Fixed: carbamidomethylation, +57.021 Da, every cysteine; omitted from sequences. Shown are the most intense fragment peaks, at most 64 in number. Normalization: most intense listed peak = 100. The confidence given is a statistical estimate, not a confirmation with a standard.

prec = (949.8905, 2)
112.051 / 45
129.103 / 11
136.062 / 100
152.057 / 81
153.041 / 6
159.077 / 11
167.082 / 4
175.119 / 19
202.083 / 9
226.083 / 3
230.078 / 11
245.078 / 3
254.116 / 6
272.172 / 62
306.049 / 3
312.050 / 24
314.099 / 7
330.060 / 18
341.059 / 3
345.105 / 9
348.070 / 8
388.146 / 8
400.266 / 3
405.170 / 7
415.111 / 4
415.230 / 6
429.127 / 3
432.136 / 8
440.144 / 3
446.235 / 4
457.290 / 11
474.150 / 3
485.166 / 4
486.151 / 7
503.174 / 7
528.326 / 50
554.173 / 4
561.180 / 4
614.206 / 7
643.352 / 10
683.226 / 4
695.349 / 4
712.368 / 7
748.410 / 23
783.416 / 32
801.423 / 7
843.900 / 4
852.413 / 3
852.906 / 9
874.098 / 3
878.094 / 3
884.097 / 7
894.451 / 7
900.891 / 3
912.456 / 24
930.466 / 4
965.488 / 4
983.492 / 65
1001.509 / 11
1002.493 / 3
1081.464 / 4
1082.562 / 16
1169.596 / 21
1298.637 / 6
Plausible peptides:
1) ASNDDESVAEAS[Phospho]DAGKPR | almost certain, 99%
Bonds covered: 10 of 17
From protein: RNA binding effector protein Scp160 (NCU03897, V5IM50)
Observed mass: 1897.766 Da
Fragment annotation: 983.492: y10-H3PO4, 272.172: y2, 528.326: y5, 783.416: y8-H3PO4, 912.456: y9-H3PO4, 1169.596: y12-H3PO4, 175.119: y1, 1082.562: y11-H3PO4, 457.290: y4, 230.078: int ND, 159.077: b2, 643.352: y6, 345.105: int NDD, 202.083: int SN, 388.146: b4, 432.136: int SNDD, 503.174: b5, 712.368: y7-H3PO4, 486.151: b5-NH3, 614.206: b6-H2O, 1298.637: y13-H3PO4, 1081.464: y10, 485.166: b5-H2O, 245.078: int DE, 474.150: int NDDE, 400.266: y3

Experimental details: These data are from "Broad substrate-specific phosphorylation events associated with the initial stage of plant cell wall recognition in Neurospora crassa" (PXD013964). Biological source: Neurospora crassa. Proteins were digested with trypsin. MS used: Q Exactive.